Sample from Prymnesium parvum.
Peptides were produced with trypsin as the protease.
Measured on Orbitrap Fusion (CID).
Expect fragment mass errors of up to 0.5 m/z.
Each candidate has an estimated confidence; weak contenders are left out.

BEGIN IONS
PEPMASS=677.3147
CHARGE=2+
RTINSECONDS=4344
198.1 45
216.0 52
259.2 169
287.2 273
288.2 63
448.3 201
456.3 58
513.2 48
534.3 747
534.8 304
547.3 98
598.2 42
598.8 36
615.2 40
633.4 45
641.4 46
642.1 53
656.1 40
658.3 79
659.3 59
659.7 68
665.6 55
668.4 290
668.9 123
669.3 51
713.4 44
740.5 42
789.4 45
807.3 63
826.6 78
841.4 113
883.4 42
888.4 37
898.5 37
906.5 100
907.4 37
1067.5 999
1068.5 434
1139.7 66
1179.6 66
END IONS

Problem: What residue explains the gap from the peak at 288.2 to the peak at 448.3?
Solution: That is a gap of 160.1, so it matches cysteine (C) with carbamidomethylation (residue mass 160.0).

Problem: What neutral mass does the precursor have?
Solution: From (m/z − 1.00728) × 2 we get 1352.615 Da.

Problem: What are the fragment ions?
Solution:
288.2: y2 +IR
448.3: y3 +C[Carbamidomethyl]
547.3: y4 +V
841.4: y6 +YM
1067.5: y8 +PE
534.3: y8^2+
598.2: y10^2+ +GA
216.0: b3 +ASG
287.2: b4 +A
513.2: b6 +PE
807.3: b8 +YM
906.5: b9 +V
1179.6: b11 +C[Carbamidomethyl]I
198.1: b3-H2O
658.3: b7-H2O
789.4: b8-H2O
888.4: b9-H2O
259.2: a4
668.4: prec-H2O^2+
907.4: b9 13C
1068.5: y8 13C

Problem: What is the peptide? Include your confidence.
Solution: ASGAPEYMVC[Carbamidomethyl]IR
Est. probability: 0.99

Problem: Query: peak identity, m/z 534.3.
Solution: The signal at m/z 534.3 is annotated y8^2+: the last 8 residues (PEYMVCIR), charge 2+.

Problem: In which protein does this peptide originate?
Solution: PS II complex 12 kDa extrinsic protein (AB1Y20_003312, A0AB34JB79), residues 84 to 95.

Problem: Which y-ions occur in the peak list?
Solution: y2, y3, y4, y6, y8 and y10.

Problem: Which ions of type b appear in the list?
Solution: b3, b4, b6, b8, b9 and b11.